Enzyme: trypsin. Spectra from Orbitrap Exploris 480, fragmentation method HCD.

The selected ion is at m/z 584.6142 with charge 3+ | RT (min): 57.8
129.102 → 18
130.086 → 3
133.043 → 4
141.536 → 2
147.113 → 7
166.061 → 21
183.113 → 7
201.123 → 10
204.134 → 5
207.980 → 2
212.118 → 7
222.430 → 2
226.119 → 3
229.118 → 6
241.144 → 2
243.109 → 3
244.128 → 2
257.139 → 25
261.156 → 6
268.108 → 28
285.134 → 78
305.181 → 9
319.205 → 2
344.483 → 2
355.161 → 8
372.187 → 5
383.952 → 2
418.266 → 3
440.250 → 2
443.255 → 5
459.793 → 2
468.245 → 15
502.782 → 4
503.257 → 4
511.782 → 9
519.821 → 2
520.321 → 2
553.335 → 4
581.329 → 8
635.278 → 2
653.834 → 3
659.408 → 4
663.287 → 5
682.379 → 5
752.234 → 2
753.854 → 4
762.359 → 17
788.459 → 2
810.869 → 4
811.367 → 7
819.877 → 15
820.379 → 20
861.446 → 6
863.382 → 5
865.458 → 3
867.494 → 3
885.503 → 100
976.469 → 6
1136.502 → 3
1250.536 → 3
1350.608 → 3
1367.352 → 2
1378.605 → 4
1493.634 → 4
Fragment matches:
- y1 +K, 147.113
- y2 +N, 261.156
- y4 +NQ, 503.257
- y5 +C(cam), 663.287
- y10(2+), 653.834
- y12(2+) +GC(cam), 762.359
- y13(2+) +D, 819.877
- b2 +LD, 229.118
- b7, 863.382
- b8 +I, 976.469
- y1-18, 129.102
- y1-17, 130.086
- y2-17, 244.128
- y3-17, 372.187
- y12-17(2+), 753.854
- y13-18(2+), 810.869
- y13-17(2+), 811.367
- a2, 201.123
- imm(C(cam)), 133.043
- y13(2+) M+1, 820.379
Proposed peptides:
1. LDGC(cam)NFRIIC(cam)NQNK | 99%
Chemical formula: C72H118N24O23S2 | Calculated mass: 1750.8243 Da | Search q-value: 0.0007 | Neutral mass: 1750.821 Da | Residues the ladder does not order: G3-C4, N5-R7, N11-Q12